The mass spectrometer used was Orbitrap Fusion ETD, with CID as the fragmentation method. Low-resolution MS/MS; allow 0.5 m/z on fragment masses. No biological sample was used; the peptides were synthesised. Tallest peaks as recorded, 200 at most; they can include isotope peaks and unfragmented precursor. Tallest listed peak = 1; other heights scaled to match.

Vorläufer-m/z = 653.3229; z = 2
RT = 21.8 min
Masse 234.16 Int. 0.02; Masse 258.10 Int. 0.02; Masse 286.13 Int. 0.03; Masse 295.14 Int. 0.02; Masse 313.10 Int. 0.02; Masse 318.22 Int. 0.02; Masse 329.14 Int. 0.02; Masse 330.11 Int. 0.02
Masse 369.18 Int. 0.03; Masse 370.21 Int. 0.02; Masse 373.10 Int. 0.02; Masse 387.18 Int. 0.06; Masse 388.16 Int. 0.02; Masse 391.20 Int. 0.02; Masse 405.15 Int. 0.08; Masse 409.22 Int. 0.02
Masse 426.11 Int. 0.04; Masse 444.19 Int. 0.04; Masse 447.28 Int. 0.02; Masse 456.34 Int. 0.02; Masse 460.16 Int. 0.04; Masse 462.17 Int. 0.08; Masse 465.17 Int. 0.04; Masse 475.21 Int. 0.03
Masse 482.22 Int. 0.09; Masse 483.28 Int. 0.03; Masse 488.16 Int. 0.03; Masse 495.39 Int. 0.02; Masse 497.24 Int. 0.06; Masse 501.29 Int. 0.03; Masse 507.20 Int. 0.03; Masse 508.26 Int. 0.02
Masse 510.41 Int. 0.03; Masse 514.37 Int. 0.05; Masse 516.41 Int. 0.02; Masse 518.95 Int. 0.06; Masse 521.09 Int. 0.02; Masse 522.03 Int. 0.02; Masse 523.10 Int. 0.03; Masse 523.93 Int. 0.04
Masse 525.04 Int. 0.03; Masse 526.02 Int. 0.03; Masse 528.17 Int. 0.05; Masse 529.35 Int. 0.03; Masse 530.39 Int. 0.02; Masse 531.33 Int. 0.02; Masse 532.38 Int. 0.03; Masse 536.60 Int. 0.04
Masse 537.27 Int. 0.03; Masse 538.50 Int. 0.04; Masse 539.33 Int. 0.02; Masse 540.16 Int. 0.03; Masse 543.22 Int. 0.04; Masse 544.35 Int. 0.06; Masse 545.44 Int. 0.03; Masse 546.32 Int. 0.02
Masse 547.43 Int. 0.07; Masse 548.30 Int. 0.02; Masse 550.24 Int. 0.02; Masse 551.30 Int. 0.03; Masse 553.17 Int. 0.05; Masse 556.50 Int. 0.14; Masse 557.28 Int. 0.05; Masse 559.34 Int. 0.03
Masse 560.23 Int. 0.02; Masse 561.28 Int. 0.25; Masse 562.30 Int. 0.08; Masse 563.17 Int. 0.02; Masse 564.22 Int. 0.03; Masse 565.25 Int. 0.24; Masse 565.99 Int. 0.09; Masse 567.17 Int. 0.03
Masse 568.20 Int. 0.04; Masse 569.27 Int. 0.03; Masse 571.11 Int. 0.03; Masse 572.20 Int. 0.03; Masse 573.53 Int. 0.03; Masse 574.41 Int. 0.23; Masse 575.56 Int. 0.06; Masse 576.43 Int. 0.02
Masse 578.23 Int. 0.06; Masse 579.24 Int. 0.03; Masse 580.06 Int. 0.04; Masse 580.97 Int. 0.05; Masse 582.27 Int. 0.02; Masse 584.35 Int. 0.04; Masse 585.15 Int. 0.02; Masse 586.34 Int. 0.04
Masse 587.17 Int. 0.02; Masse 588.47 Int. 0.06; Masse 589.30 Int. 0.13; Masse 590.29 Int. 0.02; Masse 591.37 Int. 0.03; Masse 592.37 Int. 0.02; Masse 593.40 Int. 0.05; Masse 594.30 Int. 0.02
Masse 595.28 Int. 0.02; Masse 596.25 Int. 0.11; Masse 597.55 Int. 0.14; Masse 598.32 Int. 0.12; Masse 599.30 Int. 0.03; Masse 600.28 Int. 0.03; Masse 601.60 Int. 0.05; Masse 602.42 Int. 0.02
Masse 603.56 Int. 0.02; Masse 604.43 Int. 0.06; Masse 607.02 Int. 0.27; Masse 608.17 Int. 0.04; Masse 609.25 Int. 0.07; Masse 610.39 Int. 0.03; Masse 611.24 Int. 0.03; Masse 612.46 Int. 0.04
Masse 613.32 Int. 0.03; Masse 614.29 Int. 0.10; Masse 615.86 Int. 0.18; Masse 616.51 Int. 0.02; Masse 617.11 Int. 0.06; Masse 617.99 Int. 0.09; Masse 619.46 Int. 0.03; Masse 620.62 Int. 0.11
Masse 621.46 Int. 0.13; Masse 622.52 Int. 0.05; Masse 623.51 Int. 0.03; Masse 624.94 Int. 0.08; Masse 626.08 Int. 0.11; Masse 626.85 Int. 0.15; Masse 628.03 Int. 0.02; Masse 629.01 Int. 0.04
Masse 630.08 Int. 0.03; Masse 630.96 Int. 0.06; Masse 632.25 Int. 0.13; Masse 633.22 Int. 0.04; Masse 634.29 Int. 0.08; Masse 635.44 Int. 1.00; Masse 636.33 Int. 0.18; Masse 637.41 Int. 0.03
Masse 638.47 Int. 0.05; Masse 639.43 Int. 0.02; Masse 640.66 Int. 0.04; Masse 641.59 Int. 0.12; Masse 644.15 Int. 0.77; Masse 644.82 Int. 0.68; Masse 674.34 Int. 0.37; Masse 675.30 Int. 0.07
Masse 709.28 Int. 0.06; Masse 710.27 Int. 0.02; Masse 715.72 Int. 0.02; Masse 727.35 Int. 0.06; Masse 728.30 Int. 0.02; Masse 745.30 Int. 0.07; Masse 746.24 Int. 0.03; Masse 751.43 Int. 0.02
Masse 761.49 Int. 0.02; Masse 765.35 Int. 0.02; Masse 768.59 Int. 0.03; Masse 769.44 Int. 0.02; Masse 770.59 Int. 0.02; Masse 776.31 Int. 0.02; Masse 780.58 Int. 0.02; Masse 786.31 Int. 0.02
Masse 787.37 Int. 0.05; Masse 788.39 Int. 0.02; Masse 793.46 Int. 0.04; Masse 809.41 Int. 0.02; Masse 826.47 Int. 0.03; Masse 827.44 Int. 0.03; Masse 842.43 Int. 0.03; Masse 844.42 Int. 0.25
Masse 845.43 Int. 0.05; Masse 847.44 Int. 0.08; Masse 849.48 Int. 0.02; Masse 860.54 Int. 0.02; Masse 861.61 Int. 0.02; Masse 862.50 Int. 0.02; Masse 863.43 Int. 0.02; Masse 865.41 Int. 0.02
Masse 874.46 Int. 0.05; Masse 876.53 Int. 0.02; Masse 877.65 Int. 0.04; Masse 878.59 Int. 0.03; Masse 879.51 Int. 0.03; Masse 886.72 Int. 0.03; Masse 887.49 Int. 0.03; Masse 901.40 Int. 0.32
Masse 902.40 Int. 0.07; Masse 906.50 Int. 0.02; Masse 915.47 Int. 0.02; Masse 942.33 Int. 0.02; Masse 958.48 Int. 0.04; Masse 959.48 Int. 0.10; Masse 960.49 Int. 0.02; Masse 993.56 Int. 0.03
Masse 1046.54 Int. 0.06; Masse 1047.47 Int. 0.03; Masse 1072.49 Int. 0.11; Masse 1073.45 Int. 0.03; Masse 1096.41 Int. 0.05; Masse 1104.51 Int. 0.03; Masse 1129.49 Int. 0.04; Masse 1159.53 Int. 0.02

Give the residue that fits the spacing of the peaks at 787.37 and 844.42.
The two peaks differ by 57.05; this matches glycine (G), residue mass 57.02.

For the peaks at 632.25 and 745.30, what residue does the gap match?
The observed gap, 113.05, agrees with the residue mass of leucine or isoleucine (L/I), 113.08.

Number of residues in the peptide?
14 residues.

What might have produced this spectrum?
ASTSDGILRGNGTG
ID confidence: high, 99%

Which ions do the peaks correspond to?
y5	405.15
y6	561.28
y7	674.34
y8	787.37
y9	844.42
y10	959.48
y11	1046.54
y12++	574.41
y13++	617.99
b5	462.17
b7	632.25
b8	745.30
b9	901.40
b10	958.48
b11	1072.49
b13++	615.86
y9-H2O	826.47
b4-H2O	329.14
b5-H2O	444.19
b7-H2O	614.29
b8-H2O	727.35
b12++ or y12-H2O++	565.25
p-H2O++	644.15
y6 13C	562.30
b7 13C	633.22
y7 13C	675.30
b8-H2O 13C	728.30
b8 13C	746.24
y8 13C	788.39
y9 13C	845.43
b9 13C	902.40
y10 13C	960.49
y11 13C	1047.47
b11 13C	1073.45

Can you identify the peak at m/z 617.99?
m/z 617.99 is due to y13++, that is, the last 13 residues (STSDGILRGNGTG), charge 2+.

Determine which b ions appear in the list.
b5, b7, b8, b9, b10, b11 and b13.

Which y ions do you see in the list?
y5, y6, y7, y8, y9, y10, y11, y12 and y13.